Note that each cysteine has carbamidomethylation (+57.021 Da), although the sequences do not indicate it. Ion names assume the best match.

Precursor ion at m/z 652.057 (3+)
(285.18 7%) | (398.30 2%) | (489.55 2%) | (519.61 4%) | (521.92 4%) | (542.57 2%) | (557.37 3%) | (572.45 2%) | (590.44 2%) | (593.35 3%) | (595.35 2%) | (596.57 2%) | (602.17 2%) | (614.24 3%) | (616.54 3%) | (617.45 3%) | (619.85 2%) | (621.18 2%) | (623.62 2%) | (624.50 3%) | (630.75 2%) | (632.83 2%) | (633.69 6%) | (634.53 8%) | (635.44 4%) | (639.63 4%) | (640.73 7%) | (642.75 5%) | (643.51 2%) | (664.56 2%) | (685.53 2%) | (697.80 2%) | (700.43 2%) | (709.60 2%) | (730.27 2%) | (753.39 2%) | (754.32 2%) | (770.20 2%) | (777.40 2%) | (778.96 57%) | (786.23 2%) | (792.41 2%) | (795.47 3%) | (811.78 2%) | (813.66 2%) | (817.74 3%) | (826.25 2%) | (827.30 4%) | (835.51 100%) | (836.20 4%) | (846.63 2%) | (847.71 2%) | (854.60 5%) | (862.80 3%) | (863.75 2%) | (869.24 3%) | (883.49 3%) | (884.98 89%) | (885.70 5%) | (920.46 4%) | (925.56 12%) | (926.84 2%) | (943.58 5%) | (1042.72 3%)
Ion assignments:
| m/z | ion |
|---|---|
| 617.45 | y12^2+ |
| 778.96 | y15^2+ |
| 835.51 | y16^2+ |
| 884.98 | y17^2+ |
| 285.18 | b3 |
| 398.30 | b4 |
Candidates: {"NAVLPILTASLLASDK(+8)PSK(+8)": 0.90}
PTMs: a heavy SILAC label on K16 and a heavy SILAC label on K19
Chemical formula: C75[13C]12H152N18[15N]4O27
Calculated mass: 1953.1481 Da
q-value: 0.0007
Protein: UDP-N-acetylglucosamine 1-carboxyvinyltransferase 1 (murA1, Q931H5)
Residues: 23-41
Residues the ladder does not order: N1-A2, P5-L7, T8-K19

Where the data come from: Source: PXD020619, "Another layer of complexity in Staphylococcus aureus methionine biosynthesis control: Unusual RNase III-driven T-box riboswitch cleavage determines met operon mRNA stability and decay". Origin (species): Staphylococcus aureus subsp. aureus str. Newman. Enzyme: trypsin. Tandem mass spectra were obtained by CID. The fragment scans are low resolution (about ±0.5 m/z).